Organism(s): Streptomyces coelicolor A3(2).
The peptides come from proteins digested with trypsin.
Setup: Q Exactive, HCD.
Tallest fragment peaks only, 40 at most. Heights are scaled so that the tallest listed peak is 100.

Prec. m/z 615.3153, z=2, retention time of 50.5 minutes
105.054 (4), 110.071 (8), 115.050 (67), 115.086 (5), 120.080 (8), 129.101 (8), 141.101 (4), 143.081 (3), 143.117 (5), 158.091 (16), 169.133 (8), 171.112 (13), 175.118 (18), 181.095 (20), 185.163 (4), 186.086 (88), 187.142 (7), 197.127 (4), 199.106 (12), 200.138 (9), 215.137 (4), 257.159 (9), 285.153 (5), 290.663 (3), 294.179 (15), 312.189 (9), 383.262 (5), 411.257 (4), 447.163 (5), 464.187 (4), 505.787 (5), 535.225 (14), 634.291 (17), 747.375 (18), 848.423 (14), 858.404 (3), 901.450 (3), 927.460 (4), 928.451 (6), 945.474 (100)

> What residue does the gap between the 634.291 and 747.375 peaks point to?
It works out to 113.084, which fits leucine or isoleucine (L/I) (residue mass 113.084).

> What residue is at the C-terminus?
R, arginine.

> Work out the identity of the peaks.
mz,ion
115.050,b1
143.117,int. AV-CO
158.091,a2
169.133,int. VP-CO
171.112,int. AV
175.118,y1
181.095,int. PT-H2O
186.086,b2
187.142,int. TL-CO
197.127,int. VP
199.106,int. PT
215.137,int. TL
257.159,a3
285.153,b3
294.179,int. PTL-H2O
312.189,int. PTL
411.257,int. VPTL
447.163,y3-NH3
464.187,y3
535.225,y4
634.291,y5
747.375,y6
848.423,y7
927.460,y8-H2O
928.451,y8-NH3
945.474,y8

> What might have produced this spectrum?
(carb)-AAVPTLVAC(cam)ER
Reliability: fairly high, 85%

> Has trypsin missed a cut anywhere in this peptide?
None present.

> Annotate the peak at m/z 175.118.
The annotation at m/z 175.118 is y1, which stands for the last residue (R), charge 1+.

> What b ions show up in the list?
b1, b2 and b3.

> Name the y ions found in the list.
y1, y3, y4, y5, y6, y7 and y8.